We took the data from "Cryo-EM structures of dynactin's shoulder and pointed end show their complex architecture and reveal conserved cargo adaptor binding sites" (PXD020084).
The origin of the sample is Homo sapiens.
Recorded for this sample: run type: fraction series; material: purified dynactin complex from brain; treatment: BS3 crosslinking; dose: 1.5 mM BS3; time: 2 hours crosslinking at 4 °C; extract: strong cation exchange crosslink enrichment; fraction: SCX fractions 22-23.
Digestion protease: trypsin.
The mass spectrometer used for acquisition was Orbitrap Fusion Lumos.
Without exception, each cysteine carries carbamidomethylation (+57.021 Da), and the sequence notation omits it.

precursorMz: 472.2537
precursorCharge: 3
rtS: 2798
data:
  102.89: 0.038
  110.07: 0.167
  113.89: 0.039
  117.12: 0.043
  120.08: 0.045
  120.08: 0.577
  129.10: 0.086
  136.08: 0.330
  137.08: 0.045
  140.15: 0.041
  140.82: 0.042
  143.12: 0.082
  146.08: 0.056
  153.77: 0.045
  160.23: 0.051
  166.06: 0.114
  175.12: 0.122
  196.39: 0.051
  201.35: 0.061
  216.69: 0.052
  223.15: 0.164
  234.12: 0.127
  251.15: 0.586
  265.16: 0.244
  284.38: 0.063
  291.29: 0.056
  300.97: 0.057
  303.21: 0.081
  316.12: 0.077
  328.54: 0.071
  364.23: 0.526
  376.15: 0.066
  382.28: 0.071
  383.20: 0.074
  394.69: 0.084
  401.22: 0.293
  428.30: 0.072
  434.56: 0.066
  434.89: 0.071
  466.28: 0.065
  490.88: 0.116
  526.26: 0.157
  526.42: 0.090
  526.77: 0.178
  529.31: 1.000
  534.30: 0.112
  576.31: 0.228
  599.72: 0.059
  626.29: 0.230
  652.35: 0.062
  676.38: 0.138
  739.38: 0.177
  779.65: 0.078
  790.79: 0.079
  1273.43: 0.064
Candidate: IHIPDYFPERK
ID confidence: 99%
Modifications: none; Chemical formula: C67H99N17O17; Calculated monoisotopic mass: 1413.7405 Da; Precursor mass error: -0.9 ppm; Explained intensity: 63%; Protein: BTB/POZ domain-containing protein KCTD8 (KCTD8, Q6ZWB6); Location: 450-460
Explained peaks: 110.07 -> Imm-H; 120.08 -> Imm-F; 129.10 -> y1-H2O; 136.08 -> Imm-Y; 223.15 -> a2; 251.15 -> b2; 265.16 -> y4^2; 303.21 -> y2; 364.23 -> b3; 376.15 -> internal PDY; 383.20 -> internal PER; 434.56 -> y10^3; 434.89 -> y10^3+i; 526.26 -> y8^2; 526.77 -> y8^2+i; 529.31 -> y4; 576.31 -> b5; 676.38 -> y5; 739.38 -> b6